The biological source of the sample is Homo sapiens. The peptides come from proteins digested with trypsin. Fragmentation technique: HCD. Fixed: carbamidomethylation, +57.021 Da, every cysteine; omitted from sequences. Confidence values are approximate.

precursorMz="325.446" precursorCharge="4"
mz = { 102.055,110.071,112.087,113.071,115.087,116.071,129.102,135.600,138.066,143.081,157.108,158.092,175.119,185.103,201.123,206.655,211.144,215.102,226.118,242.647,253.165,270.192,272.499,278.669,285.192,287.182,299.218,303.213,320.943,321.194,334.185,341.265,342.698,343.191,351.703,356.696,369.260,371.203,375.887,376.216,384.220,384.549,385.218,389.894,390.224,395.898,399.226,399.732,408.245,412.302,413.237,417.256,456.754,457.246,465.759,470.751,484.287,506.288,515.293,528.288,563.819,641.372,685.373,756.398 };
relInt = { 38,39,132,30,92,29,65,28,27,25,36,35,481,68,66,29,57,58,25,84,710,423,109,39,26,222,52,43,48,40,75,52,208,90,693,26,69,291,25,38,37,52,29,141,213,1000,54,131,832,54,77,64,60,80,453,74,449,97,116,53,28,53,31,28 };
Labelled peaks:
ion	m/z
y1 +R	175.119
y2 +K	303.213
y3 +N	417.256
y4^2 +R	287.182
y5^2 +E	351.703
y6^2 +L	408.245
y6^3	272.499
y7^2 +D	465.759
y8^2 +V	515.293
y9^3 +R	395.898
b2 +LR	270.192
b2^2	135.600
b3 +V	369.260
b4 +D	484.287
b4^2	242.647
y1-H2O	157.108
y1-NH3	158.092
y4-NH3^2	278.669
y5-NH3	685.373
y5-H2O^2	342.698
y5-NH3^2	343.191
y6-NH3^2	399.732
y7-H2O^2	456.754
y7-NH3^2	457.246
y8-H2O^2	506.288
b2-NH3	253.165
a3	341.265
precursor-H2O^4	320.943
int VD	215.102
int RVD	371.203
int ERNK	528.288
immonium E	102.055
immonium R-NH3	112.087
precursor-H2O^4 13C	321.194
Call: LRVDLERNKR - secure
Mods: none; Molecular formula: C54H99N21O16; Intensity explained: 82%; Taxon: Homo sapiens; Order taken from the database: none